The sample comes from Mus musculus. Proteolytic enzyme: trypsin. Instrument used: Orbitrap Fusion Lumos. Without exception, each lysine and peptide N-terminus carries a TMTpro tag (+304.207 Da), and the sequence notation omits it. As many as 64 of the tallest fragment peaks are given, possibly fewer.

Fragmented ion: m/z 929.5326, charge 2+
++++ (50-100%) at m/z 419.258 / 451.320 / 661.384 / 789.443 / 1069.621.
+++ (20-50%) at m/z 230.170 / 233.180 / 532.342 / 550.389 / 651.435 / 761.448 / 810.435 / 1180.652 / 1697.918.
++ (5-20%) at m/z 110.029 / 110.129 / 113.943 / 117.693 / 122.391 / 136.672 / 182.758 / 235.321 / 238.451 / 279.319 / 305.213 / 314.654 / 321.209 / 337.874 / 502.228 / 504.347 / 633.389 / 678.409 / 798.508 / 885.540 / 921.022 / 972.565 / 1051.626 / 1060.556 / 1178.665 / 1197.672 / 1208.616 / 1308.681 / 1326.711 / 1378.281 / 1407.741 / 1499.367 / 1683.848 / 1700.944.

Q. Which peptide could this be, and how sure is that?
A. NLEQPSSFTVK
Match probability: 0.99
Runners-up: n/a

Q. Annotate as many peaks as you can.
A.
789.44 → b4+
1069.62 → y7+
451.32 → y1+
661.38 → b3+
419.26 → b1+
651.44 → y3+
532.34 → b2+
761.45 → a4+
550.39 → y2+
1180.65 → y8-NH3+
633.39 → a3+
305.21 → whole tag
885.54 → y5+
921.02 → prec-NH3++
972.57 → y6+
504.35 → a2+
1308.68 → b9+
1051.63 → y7-H2O+
1197.67 → y8+
1060.56 → b7+
1326.71 → y9+
1407.74 → b10+
798.51 → y4+